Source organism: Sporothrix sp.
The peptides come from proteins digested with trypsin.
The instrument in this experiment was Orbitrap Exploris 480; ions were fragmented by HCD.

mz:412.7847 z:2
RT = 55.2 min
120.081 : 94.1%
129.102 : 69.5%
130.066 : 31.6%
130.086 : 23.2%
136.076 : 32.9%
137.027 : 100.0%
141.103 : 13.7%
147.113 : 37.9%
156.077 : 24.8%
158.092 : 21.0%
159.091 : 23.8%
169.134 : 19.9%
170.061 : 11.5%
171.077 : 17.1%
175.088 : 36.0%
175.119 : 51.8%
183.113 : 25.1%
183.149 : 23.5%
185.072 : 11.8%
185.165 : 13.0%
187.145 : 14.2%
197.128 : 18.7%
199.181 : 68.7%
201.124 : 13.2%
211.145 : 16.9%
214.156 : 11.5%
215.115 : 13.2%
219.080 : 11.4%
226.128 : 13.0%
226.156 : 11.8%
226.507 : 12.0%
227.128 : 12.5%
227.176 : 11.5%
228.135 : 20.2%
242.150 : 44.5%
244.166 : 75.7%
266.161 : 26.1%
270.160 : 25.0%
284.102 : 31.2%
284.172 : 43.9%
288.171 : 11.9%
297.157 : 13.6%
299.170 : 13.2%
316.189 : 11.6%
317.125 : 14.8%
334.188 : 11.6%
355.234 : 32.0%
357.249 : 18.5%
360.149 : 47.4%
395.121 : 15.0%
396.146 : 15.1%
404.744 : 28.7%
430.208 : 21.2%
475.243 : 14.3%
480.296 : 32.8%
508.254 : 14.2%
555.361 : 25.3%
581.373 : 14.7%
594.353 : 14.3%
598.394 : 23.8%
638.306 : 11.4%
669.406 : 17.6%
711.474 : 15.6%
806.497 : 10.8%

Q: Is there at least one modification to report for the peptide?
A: None.

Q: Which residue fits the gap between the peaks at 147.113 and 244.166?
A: A gap of 97.053 fits proline (P), residue mass 97.053.

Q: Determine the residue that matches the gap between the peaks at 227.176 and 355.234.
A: Observed difference: 128.058. Matching residue: glutamine (Q). Residue mass: 128.059.

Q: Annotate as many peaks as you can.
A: {"y1-H2O": 129.10, "y1-NH3": 130.09, "y1": 147.11, "a2": 199.18, "y2-H2O": 226.16, "b2": 227.18, "y2": 244.17, "b3": 355.23, "y3": 357.25, "y5-NH3": 581.37, "y5": 598.39, "y6": 711.47}

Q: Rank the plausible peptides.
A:
1. IIQILPK	very strong

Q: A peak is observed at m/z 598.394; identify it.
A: You are looking at y5 at m/z 598.394, which corresponds to the last 5 residues (QILPK), charge 1+.

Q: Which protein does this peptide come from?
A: ATP-dependent RNA helicase (HAS1, A0ABP0B5S3, Sporothrix eucalyptigena), residues 298 to 304 (shared; other genes: 1).

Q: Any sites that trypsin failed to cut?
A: None present.